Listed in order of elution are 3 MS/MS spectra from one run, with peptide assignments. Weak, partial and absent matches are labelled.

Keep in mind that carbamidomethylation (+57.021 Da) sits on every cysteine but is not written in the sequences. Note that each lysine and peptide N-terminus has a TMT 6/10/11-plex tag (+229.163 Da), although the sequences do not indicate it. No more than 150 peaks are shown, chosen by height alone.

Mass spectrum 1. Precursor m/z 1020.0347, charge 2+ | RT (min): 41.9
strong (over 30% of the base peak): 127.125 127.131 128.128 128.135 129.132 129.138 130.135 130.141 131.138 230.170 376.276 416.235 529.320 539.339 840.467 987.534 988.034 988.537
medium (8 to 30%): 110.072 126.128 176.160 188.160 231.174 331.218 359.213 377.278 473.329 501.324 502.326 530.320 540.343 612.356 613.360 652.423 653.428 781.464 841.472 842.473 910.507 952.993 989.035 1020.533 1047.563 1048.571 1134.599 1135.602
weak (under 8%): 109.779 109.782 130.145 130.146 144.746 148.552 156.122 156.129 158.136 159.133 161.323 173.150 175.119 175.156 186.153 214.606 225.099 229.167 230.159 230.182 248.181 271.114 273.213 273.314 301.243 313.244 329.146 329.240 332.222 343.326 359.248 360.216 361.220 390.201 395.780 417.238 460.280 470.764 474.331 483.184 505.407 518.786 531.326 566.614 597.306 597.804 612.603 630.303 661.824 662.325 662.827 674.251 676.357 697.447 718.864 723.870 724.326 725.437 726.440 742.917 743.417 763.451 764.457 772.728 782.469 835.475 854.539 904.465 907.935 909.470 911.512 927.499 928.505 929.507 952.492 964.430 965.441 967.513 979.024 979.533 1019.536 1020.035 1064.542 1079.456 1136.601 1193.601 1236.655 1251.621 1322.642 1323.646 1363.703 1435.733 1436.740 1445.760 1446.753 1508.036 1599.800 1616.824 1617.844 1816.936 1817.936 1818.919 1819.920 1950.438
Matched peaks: 110.07: imm H | 126.13: reporter ion | 127.13: reporter ion | 127.13: reporter ion | 128.13: reporter ion | 128.14: reporter ion | 129.13: reporter ion | 129.14: reporter ion | 130.14: reporter ion | 130.14: reporter ion | 130.15: reporter ion | 130.15: reporter ion | 131.14: reporter ion | 230.17: intact tag | 231.17: intact tag isotope | 331.22: a1 | 332.22: a1 isotope | 359.21: b1 | 359.25: y1-NH3 | 360.22: b1 isotope | 361.22: b1 2nd isotope | 376.28: y1 | 377.28: y1 isotope | 416.24: b2 | 417.24: b2 isotope | 483.18: internal SHEE | 501.32: a3 | 502.33: a3 isotope | 529.32: b3 | 530.32: b3 isotope | 531.33: b3 2nd isotope | 539.34: y2 | 540.34: y2 isotope | 612.36: b4-CH4SO | 613.36: b4-CH4SO isotope | 652.42: y3 | 653.43: y3 isotope | 676.36: b4 | 725.44: b5-CH4SO | 726.44: b5-CH4SO isotope | 763.45: y4-H2O | 764.46: y4-H2O isotope | 781.46: y4 | 782.47: y4 isotope | 840.47: b6-CH4SO | 841.47: b6-CH4SO isotope | 842.47: b6-CH4SO 2nd isotope | 904.47: b6 | 910.51: y5 | 911.51: y5 isotope | 927.50: b7-CH4SO | 928.51: b7-CH4SO isotope | 929.51: b7-CH4SO 2nd isotope | 987.53: p-CH4SO++ | 988.03: p-CH4SO++ isotope | 988.54: p-CH4SO++ 2nd isotope | 989.04: p-CH4SO++ 3rd isotope | 1019.54: p++ | 1020.04: p++ isotope | 1020.53: p++ 2nd isotope | 1047.56: y6 | 1048.57: y6 isotope | 1134.60: y7 | 1135.60: y7 isotope | 1136.60: y7 2nd isotope | 1193.60: b9-CH4SO | 1322.64: b10-CH4SO | 1323.65: b10-CH4SO isotope | 1435.73: b11-CH4SO | 1436.74: b11-CH4SO isotope
Assignment: EGLM(+15.99)LDSHEELYK isolated at M+1
Certainty: high, 99%
PTMs: oxidation on M4
Chemical formula: C84[13C]8H146N18[15N]2O29S
Calculated mass: 2037.0494 Da
Explained intensity: 86%

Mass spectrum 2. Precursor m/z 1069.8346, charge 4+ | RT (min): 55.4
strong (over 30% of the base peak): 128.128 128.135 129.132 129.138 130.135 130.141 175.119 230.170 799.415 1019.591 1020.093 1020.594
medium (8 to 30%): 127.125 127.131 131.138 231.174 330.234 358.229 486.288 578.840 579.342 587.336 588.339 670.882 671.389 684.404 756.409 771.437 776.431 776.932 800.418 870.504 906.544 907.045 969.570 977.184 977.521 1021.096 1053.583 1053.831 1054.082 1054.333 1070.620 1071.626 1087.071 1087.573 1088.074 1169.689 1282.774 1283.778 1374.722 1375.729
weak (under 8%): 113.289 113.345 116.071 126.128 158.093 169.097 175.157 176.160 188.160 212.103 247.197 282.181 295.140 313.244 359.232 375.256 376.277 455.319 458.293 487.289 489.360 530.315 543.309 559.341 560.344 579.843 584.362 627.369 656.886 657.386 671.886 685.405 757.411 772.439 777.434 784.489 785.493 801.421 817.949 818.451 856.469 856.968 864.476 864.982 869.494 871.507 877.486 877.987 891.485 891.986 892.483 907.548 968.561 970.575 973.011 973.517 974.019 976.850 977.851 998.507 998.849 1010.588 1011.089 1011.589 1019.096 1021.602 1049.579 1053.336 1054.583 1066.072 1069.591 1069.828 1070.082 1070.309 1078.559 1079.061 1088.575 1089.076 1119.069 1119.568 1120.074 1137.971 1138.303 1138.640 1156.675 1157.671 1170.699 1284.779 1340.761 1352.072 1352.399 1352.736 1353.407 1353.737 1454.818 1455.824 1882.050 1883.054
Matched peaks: 126.13: reporter ion | 127.13: reporter ion | 127.13: reporter ion | 128.13: reporter ion | 128.14: reporter ion | 129.13: reporter ion | 129.14: reporter ion | 130.14: reporter ion | 130.14: reporter ion | 131.14: reporter ion | 158.09: y1-NH3 | 169.10: internal PA | 175.12: y1 | 212.10: internal PN | 230.17: intact tag | 231.17: intact tag isotope | 282.18: internal PAL | 330.23: a1 | 358.23: b1 | 359.23: b1 isotope | 455.32: internal KP | 458.29: a2 | 486.29: b2 | 487.29: b2 isotope | 530.32: internal KGD | 559.34: a3 | 560.34: a3 isotope | 578.84: b6++ | 579.34: b6++ isotope | 579.84: b6++ 2nd isotope | 584.36: internal PEK | 587.34: b3 | 588.34: b3 isotope | 627.37: b7++ | 670.88: b8++ | 671.39: internal TPDK | 684.40: y6 | 685.41: y6 isotope | 756.41: internal PEKGD | 757.41: internal PEKGD isotope | 771.44: y7 | 772.44: y7 isotope | 776.43: b10++ | 776.93: b10++ isotope | 777.43: b10++ 2nd isotope | 799.42: b5 | 800.42: b5 isotope | 801.42: b5 2nd isotope | 869.49: internal PEKGDI | 870.50: y8 | 871.51: y8 isotope | 906.54: y15++ | 907.05: y15++ isotope | 907.55: y15++ 2nd isotope | 969.57: y9 | 970.58: y9 isotope | 1010.59: y17-H2O++ | 1011.09: y17-H2O++ isotope | 1011.59: y17-H2O++ 2nd isotope | 1019.59: y17++ | 1020.09: y17++ isotope | 1020.59: y17++ 2nd isotope | 1021.10: y17++ 3rd isotope | 1053.34: p-CH4SO++++ | 1053.58: p-CH4SO++++ isotope | 1053.83: p-CH4SO++++ 2nd isotope | 1054.08: p-CH4SO++++ 3rd isotope | 1119.07: b15++ | 1119.57: b15++ isotope | 1120.07: b15++ 2nd isotope | 1156.68: b6 | 1157.67: b6 isotope | 1169.69: y11 | 1170.70: y11 isotope | 1282.77: y12 | 1283.78: y12 isotope | 1284.78: y12 2nd isotope | 1340.76: b8 | 1454.82: y14 | 1455.82: y14 isotope
Assignment: QQTPDKPSPNM(+15.99)FYIDPEKGDIVTVVSPALLDR isolated at M+2
Certainty: high, 98%
PTMs: oxidation on M11
Chemical formula: C183[13C]12H312N43[15N]3O58S
Calculated mass: 4273.2913 Da
Explained intensity: 75%

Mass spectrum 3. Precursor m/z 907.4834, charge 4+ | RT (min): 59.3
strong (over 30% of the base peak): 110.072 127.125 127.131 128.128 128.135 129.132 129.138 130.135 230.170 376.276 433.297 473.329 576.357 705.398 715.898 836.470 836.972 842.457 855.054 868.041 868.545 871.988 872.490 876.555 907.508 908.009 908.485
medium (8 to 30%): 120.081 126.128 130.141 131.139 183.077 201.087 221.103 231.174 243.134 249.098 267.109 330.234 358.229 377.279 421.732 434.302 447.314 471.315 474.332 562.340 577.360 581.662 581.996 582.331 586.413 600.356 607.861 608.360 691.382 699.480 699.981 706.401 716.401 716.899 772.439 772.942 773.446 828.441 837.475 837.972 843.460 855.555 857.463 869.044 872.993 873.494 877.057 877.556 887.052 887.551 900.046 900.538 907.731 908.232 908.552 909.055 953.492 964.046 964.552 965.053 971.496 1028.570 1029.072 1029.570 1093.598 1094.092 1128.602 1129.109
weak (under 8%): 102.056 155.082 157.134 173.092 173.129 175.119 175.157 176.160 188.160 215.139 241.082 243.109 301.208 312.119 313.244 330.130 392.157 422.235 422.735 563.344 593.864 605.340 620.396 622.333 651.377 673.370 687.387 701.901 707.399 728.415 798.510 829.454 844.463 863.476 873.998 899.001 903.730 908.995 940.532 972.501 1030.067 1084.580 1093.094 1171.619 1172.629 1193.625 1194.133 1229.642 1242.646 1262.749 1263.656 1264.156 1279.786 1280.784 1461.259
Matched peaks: 102.06: imm E | 110.07: imm H | 126.13: reporter ion | 127.13: reporter ion | 127.13: reporter ion | 128.13: reporter ion | 128.14: reporter ion | 129.13: reporter ion | 129.14: reporter ion | 130.14: reporter ion | 130.14: reporter ion | 131.14: reporter ion | 173.09: internal EA-CO | 183.08: internal EA-H2O | 201.09: internal EA | 215.14: internal IE-CO | 230.17: intact tag | 231.17: intact tag isotope | 243.13: internal IE | 249.10: internal EH-H2O | 267.11: internal EH | 312.12: internal EEA-H2O | 330.13: internal EEA | 330.23: a1 | 358.23: b1 | 376.28: y1 | 377.28: y1 isotope | 421.73: y5++ | 422.24: y5++ isotope | 422.74: y5++ 2nd isotope | 433.30: y2 | 434.30: y2 isotope | 471.32: b2 | 562.34: y3 | 563.34: y3 isotope | 600.36: b3 | 607.86: b6++ | 608.36: b6++ isotope | 651.38: b7++ | 687.39: y4-H2O | 705.40: y4 | 706.40: y4 isotope | 707.40: y4 2nd isotope | 715.90: b8++ | 716.40: b8++ isotope | 716.90: b8++ 2nd isotope | 728.42: b4 | 772.44: b9++ | 772.94: b9++ isotope | 773.45: b9++ 2nd isotope | 836.47: b10++ | 836.97: b10++ isotope | 837.48: b10++ 2nd isotope | 837.97: b10++ 3rd isotope | 842.46: y5 | 843.46: y5 isotope | 844.46: y5 2nd isotope | 857.46: b5 | 863.48: b11-NH3++ | 871.99: b11++ | 872.49: b11++ isotope | 872.99: b11++ 2nd isotope | 873.49: b11++ 3rd isotope | 899.00: b12-NH3++ | 953.49: y6-H2O | 964.05: b13++ | 964.55: b13++ isotope | 965.05: b13++ 2nd isotope | 971.50: y6 | 972.50: y6 isotope | 1028.57: b14++ | 1029.07: b14++ isotope | 1029.57: b14++ 2nd isotope | 1030.07: b14++ 3rd isotope | 1084.58: y7 | 1093.09: b15++ | 1128.60: b16++ | 1129.11: b16++ isotope | 1171.62: y8 | 1172.63: y8 isotope | 1242.65: y9 | 1263.66: b19-NH3++ | 1264.16: b19-NH3++ isotope
Assignment: QIEQEKSELQAALEEAEASLEHE(+14.02)EGK
Certainty: medium, 80%
Other contenders: QIEQEKSELQAALEEAEASLEHEE(+14.02)GK, very low, 10%
Same sequence; the site is what is uncertain.

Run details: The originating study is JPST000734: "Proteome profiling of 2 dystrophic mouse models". Sample species: Mus musculus. Sample details: strain: C57BL/6 background; material: tibialis anterior muscle; health: mixed: healthy and Duchenne muscular dystrophy models; time: 16 weeks of age; multiplexed genotypes: wild type, mdx, mdx52 (3 mice each); fraction: IEF fraction 38. enzyme=trypsin. Note that the data were acquired on Q Exactive with HCD fragmentation.